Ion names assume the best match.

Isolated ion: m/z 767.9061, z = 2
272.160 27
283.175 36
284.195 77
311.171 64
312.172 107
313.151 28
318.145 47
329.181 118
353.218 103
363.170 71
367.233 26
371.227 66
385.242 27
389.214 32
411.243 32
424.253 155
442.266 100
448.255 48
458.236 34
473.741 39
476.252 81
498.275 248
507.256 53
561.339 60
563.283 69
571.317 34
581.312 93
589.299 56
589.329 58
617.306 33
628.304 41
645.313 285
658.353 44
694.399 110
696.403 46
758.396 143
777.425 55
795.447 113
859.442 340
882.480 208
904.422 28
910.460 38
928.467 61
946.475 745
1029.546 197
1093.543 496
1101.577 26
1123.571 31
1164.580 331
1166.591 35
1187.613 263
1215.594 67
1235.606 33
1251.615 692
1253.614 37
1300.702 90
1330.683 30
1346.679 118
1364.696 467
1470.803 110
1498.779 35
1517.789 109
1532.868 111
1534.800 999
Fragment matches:
312.172  y2
411.243  y3
498.275  y4
645.313  y5
758.396  y6
859.442  y7
946.475  y8
473.741  y8++
1093.543  y9
1164.580  y10
1251.615  y11
1364.696  y12
284.195  b3
371.227  b4
442.266  b5
589.329  b6
581.312  y5-CH4SO
694.399  y6-CH4SO
795.447  y7-CH4SO
882.480  y8-CH4SO
928.467  y8-H2O
1029.546  y9-CH4SO
1187.613  y11-CH4SO
617.306  y11-H2O++
1300.702  y12-CH4SO
1346.679  y12-H2O
353.218  b4-H2O
424.253  b5-H2O
571.317  b6-H2O
658.353  b7-H2O
561.339  a6
1534.800  precursor
272.160  internal ISA
385.242  internal IISA
Top hit: GIISAFSTIM(+15.99)SVHR
Estimated probability: 0.99
Lower-ranked matches: n/a
Elemental formula: C67H111N19O20S | Calculated monoisotopic mass: 1533.7973 Da | Precursor mass error: +0.2 ppm | Explained intensity: 81% | Bonds covered: 11 of 13 | Organism: Mus musculus | Observed mass: 1533.798 Da

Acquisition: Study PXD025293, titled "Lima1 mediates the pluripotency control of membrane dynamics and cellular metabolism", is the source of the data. Sample origin: Mus musculus. Recorded for this sample: treatment: proximity-dependent biotinylation of Lima1 interactors; extract: anti-biotin antibody enrichment of biotinylated peptides. Digestion was done with trypsin. The instrument was timsTOF Pro. Peaks come from MaxQuant's processed lists, in which most multiply charged fragments are given as 1+.